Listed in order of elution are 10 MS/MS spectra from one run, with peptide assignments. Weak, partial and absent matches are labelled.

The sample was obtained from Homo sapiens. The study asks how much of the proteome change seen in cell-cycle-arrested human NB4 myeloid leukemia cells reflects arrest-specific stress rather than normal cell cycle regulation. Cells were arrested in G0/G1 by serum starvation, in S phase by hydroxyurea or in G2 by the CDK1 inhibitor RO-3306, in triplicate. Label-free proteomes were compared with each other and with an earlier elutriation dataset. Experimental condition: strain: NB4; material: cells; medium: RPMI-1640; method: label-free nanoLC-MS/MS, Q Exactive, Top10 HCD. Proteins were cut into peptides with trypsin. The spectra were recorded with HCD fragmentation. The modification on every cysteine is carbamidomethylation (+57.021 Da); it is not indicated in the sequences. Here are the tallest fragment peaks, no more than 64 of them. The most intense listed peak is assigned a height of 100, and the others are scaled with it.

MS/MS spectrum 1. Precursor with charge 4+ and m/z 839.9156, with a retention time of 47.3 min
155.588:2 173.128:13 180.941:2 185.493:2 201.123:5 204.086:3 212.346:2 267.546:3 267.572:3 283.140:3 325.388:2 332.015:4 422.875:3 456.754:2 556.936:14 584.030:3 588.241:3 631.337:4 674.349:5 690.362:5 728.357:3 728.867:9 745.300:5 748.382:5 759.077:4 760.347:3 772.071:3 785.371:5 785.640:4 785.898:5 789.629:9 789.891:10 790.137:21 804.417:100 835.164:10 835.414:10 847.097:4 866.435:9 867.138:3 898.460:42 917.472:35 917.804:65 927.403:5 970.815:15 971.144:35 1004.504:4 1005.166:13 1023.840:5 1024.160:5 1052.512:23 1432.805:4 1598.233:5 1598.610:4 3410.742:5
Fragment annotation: 804.417 y26^3, 917.804 y30^3 M+1, 898.460 y29^3, 971.144 y31^3 M+1, 917.472 y30^3, 1052.512 y34^3, 970.815 y31^3, 173.128 a2, 835.164 prec-18^4, 835.414 prec-17^4, 201.123 b2, 690.362 y22^3, 927.403 b10-18, 674.349 y14^2, 748.382 y24^3, 847.097 y27^3, 1004.504 y32^3, 772.071 y25^3, 588.241 b6-18, 283.140 int PGQ, 456.754 y9-18^2
Sequences that fit: {"TVSGTCGPGQPASSSGGPGRPISGSVSSARPLGSSR selected as M+1": "90%"}
Theoretical neutral mass: 3354.6335 Da
Protein: Protein SPT2 homolog (SPTY2D1, Q68D10)
Taxon: Homo sapiens
Order not shown by the fragments: T1-V2, S3-G4, P8-G9, S15-I22, S23-R36

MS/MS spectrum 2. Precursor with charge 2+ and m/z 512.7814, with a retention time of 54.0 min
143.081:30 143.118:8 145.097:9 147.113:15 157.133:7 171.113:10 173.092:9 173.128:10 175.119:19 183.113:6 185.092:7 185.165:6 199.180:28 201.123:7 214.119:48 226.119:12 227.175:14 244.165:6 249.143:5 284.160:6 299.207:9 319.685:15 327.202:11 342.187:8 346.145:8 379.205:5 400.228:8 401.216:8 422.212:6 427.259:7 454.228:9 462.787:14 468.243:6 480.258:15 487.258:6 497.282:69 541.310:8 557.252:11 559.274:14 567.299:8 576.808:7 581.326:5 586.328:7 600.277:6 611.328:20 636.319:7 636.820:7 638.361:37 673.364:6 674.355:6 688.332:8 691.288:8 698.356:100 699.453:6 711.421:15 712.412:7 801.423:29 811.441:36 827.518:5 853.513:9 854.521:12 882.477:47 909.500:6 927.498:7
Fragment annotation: 698.356 y6, 497.282 y4, 214.119 b2, 882.477 y8, 811.441 y7, 143.081 b1, 611.328 y5, 175.119 y1, 480.258 y4-17, 226.119 int PQ, 327.202 b3, 173.128 int IS-28, 299.207 a3, 400.228 y3, 201.123 int IS, 183.113 int IS-18, 249.143 y4^2
Sequences that fit: {"[Carbamyl]-VAISNPPQR": "99%"}
Theoretical neutral mass: 1023.5461 Da
Protein: Spliceosome associated factor 3, U4/U6 recycling protein (SART3, Q15020)
Taxon: Homo sapiens
Order not shown by the fragments: P7-Q8

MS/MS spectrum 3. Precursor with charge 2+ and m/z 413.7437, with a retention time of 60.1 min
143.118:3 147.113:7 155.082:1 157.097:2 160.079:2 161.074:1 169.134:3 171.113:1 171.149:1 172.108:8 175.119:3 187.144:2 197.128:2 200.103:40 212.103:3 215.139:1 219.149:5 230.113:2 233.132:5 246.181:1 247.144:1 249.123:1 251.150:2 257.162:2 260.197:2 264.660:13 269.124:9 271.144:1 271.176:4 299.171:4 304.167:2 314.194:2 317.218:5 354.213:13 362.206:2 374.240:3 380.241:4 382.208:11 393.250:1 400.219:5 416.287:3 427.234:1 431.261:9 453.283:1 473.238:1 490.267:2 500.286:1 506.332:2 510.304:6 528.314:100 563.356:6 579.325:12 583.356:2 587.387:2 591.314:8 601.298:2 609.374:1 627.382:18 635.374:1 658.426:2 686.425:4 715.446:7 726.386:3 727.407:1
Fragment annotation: 528.314 y6, 200.103 b2, 627.382 y7, 264.660 y6^2, 382.208 int PGGGL, 431.261 y5, 269.124 int PGGG, 172.108 a2, 147.113 y1, 317.218 y3, 299.171 b3, 271.176 a3, 374.240 y4, 169.134 int VP-28, 143.118 int GL-28, 212.103 int PGG, 260.197 y2, 314.194 y7^2, 197.128 int VP, 155.082 int PG, 171.113 int GL
Sequences that fit: {"[Carbamyl]-GVVPGGGLK": "99%"}
Theoretical neutral mass: 825.4709 Da
Protein: Eukaryotic translation initiation factor 3 subunit J (EIF3J, O75822)
Taxon: Homo sapiens
Order not shown by the fragments: G1-V2

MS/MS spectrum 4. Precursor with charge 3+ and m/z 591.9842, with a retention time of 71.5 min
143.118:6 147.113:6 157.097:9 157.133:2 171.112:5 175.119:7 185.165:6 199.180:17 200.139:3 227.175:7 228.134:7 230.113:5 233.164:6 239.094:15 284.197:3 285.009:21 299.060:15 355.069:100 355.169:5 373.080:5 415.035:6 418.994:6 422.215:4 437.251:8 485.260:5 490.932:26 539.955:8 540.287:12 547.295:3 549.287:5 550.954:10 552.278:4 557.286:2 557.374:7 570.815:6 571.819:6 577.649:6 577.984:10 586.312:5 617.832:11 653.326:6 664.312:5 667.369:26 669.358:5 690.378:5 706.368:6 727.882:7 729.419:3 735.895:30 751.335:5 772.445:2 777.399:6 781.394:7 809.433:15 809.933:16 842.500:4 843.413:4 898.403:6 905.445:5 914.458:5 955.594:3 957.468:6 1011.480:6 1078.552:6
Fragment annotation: 735.895 y12^2, 490.932 y12^3, 667.369 y11^2, 809.933 y13^2 M+1, 809.433 y13^2, 540.287 b4, 617.832 y10^2, 157.097 b1, 437.251 y3, 539.955 y13^3, 175.119 y1, 1078.552 y9, 653.326 y5, 586.312 prec-17^3, 669.358 b11^2, 552.278 y4
Sequences that fit: {"[Carbamyl]-LFHVRPVTQTDVYR": "99%"}
Theoretical neutral mass: 1772.9322 Da
Protein: Rho-associated protein kinase 2 (ROCK2, O75116)
Taxon: Homo sapiens
Order not shown by the fragments: P6-Q9, V12-Y13

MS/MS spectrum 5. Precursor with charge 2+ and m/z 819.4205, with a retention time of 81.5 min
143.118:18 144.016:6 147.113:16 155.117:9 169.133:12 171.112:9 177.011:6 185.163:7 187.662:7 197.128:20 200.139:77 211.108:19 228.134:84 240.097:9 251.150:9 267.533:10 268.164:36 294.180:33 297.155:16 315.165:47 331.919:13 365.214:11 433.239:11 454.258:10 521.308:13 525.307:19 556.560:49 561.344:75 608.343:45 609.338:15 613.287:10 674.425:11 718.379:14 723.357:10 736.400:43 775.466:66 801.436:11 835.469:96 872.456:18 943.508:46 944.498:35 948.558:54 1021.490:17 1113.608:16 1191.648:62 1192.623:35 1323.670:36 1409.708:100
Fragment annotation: 1409.708 y12, 835.469 y7, 228.134 b2, 200.139 a2, 1191.648 y10, 948.558 y8, 315.165 b3, 608.343 y5, 736.400 y6, 294.180 y2, 211.108 b2-17, 297.155 b3-18, 147.113 y1, 718.379 y6-18, 521.308 y4
Sequences that fit: {"VQSMNEIVQSNLFK selected as M+1": "90%"}
Theoretical neutral mass: 1635.8290 Da
Protein: Dedicator of cytokinesis protein 2 (DOCK2, Q92608)
Taxon: Homo sapiens
Order not shown by the fragments: V1-Q2, N5-E6, N11-L12

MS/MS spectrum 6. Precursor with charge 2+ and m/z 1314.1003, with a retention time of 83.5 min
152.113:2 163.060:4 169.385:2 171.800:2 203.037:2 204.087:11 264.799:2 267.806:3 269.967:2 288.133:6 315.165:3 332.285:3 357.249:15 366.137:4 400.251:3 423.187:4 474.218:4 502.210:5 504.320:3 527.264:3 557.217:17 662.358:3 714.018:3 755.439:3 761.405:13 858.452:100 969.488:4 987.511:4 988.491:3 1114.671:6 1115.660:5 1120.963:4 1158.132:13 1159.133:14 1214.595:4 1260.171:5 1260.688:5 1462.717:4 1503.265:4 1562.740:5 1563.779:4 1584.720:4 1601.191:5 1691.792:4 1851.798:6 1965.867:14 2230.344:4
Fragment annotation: 858.452 y7, 357.249 y3, 1965.867 y16, 761.405 y6, 288.133 b3-18, 1851.798 y15, 1562.740 y13, 1691.792 y14, 987.511 y8, 504.320 y4, 662.358 b7
Sequences that fit: {"ASFVTGVNCETSCVQQ[Deamidated]PPCFPLK": "75%", "ASFVTGVNCETSCVQ[Deamidated]QPPCFPLK": "10%"}
The doubt is over which residue is modified.
Protein: Myeloperoxidase (MPO, P05164)
Taxon: Homo sapiens

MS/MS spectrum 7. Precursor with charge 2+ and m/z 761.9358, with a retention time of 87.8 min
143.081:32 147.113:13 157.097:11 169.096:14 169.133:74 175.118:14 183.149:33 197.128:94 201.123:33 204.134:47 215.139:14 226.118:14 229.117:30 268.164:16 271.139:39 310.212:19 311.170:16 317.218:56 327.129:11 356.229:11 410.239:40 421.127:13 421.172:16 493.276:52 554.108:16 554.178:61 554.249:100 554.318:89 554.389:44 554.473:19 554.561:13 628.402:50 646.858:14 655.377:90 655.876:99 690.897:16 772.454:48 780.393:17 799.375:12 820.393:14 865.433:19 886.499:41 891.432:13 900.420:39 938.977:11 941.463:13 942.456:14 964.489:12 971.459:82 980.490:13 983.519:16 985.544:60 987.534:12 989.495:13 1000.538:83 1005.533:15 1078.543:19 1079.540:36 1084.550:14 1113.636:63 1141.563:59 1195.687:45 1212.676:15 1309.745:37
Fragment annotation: 655.876 y13^2 M+1, 655.377 y13^2, 1000.538 y10, 317.218 y3, 628.402 y6, 772.454 y8, 204.134 y2, 886.499 y9, 410.239 b4, 1309.745 y13, 143.081 b1, 310.212 int PVI, 983.519 y10-17, 311.170 b3, 690.897 y14^2, 268.164 int APV, 646.858 y13-17^2, 147.113 y1
Sequences that fit: {"[Carbamyl]-VAPVINNGSPTILGK": "99%"}
Theoretical neutral mass: 1521.8515 Da
Protein: Metastasis-associated protein MTA1 (MTA1, Q13330)
Taxon: Homo sapiens
Order not shown by the fragments: G8-S9, P10-I12

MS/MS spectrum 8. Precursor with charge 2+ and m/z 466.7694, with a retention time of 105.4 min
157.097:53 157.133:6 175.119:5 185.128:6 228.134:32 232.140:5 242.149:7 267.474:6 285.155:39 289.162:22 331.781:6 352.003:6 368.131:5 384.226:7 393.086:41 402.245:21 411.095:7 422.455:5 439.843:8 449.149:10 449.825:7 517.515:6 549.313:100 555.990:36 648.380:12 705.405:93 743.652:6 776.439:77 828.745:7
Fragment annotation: 549.313 y5, 705.405 y7, 776.439 y8, 157.097 b1, 285.155 b3, 228.134 b2, 289.162 y3, 402.245 y4, 648.380 y6, 384.226 b4, 175.119 y1, 232.140 y2
Sequences that fit: {"[Carbamyl]-LAGVFLGGR": "99%"}
Theoretical neutral mass: 931.5240 Da
Protein: Testis-expressed protein 30 (TEX30, Q5JUR7)
Taxon: Homo sapiens
Order not shown by the fragments: none

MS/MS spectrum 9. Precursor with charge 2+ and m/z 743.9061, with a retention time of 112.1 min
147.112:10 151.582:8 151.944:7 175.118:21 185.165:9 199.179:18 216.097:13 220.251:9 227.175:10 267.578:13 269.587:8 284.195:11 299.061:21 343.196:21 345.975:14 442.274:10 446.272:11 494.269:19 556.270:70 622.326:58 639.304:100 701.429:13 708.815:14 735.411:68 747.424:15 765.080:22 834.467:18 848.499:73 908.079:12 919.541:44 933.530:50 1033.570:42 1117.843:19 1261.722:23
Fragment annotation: 639.304 b6, 848.499 y7, 735.411 y6, 622.326 y5, 919.541 y8, 1033.570 y9, 343.196 int TLQ, 175.118 y1, 494.269 y4, 199.179 int LI-28, 227.175 int LI
Sequences that fit: {"[Gln->pyro-Glu]-QTLQNALIQFATR": "99%"}
Theoretical neutral mass: 1485.7940 Da
Protein: Sorting nexin-13 (SNX13, Q9Y5W8)
Taxon: Homo sapiens
Order not shown by the fragments: Q1-Q4, F10-T12

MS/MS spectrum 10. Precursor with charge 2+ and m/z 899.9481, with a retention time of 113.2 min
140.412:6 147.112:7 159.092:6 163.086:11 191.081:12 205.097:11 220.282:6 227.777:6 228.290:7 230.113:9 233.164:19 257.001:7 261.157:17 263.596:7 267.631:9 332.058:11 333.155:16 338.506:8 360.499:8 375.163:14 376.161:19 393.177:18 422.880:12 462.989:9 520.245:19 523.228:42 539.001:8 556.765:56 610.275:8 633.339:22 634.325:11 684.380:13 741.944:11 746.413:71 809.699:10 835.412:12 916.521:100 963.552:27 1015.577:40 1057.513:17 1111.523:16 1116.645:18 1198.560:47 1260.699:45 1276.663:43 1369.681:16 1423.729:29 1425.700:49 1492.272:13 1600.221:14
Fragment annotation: 916.521 y9, 746.413 y7, 1276.663 y12, 523.228 b4, 1015.577 y10, 1423.729 y13, 376.161 b3, 520.245 y5, 333.155 int GQF, 191.081 b1, 163.086 a1
Sequences that fit: {"[Carbamyl]-FGQFCTVGILINSGSR": "99%"}
Theoretical neutral mass: 1797.8832 Da
Protein: Mitochondrial-processing peptidase subunit alpha (PMPCA, Q10713)
Taxon: Homo sapiens
Order not shown by the fragments: G2-Q3, C5-T6, G8-I9, N12-R16